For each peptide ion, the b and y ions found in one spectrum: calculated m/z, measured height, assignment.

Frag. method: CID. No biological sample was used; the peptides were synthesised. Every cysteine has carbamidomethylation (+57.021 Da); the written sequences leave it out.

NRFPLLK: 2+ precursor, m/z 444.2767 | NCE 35
147.113(20) y1+
258.140(4) b4++
260.197(17) y2+
271.151(6) b2+
314.682(2) b5++
371.224(4) b6++
373.281(2) y3+
387.255(2) y6++
418.220(13) b3+
470.334(6) y4+
515.273(1) b4+
617.402(7) y5+
628.357(71) b5+
741.441(100) b6+

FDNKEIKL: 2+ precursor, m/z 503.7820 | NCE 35
260.197(25) y2+
263.103(14) b2+
315.713(3) y5++
372.734(100) y6++
373.281(39) y3+
374.187(2) b6++
377.146(4) b3+
430.248(23) y7++
438.235(53) b7++
630.419(9) y5+
634.283(42) b5+
744.461(25) y6+
747.367(95) b6+
859.488(8) y7+
875.462(17) b7+

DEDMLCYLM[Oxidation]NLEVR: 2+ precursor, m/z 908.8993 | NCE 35
274.187(13) y2+
360.104(20) b3+
403.230(35) y3+
491.144(9) b4+
516.314(13) y4+
604.228(22) b5+
607.289(3) y9++
630.357(39) y5+
663.831(5) y10++
729.351(9) y11++
764.259(21) b6+
777.392(65) y6+
786.865(9) y12++
851.386(3) y13++
890.476(52) y7+
927.322(13) b7+
1040.406(28) b8+
1053.540(56) y8+
1187.442(21) b9+
1213.570(100) y9+
1301.485(8) b10+
1326.654(22) y10+
1414.569(35) b11+
1457.695(2) y11+
1543.611(18) b12+
1642.680(32) b13+